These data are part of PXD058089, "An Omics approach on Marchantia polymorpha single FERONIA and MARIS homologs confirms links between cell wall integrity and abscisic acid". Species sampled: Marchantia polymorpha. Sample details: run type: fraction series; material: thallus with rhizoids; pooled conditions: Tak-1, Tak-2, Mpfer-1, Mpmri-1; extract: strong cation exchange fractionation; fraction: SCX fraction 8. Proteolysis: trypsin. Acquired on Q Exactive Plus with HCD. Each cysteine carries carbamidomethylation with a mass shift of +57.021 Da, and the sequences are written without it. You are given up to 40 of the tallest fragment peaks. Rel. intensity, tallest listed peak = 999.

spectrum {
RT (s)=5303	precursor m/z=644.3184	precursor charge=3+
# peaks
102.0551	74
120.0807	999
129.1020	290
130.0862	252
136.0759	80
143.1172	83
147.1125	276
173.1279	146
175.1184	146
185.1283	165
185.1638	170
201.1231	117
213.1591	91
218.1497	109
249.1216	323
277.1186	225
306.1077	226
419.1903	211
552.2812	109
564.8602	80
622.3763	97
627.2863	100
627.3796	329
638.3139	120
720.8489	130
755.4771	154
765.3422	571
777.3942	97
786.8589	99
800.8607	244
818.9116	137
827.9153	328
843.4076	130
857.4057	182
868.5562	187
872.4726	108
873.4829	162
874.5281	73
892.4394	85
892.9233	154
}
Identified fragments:
m/z 147.1125: y1 +K
m/z 218.1497: y2 +A
m/z 720.8489: y13^2
m/z 777.3942: y14^2 +L
m/z 827.9153: y15^2 +T
m/z 552.2812: y15^3
m/z 892.4394: y16^2 +E
m/z 277.1186: b2 +FE
m/z 129.1020: y1-H2O
m/z 130.0862: y1-NH3
m/z 201.1231: y2-NH3
m/z 818.9116: y15-H2O^2
m/z 249.1216: a2
m/z 638.3139: parent-H2O^3
m/z 185.1283: int(AL)
m/z 102.0551: imm. E
m/z 120.0807: imm. F
m/z 136.0759: imm. Y
Plausible peptides:
1. FETLSYLPPLSQDALAK with a calcium ion in place of two protons (+37.947 Da); the site is not settled (0.40)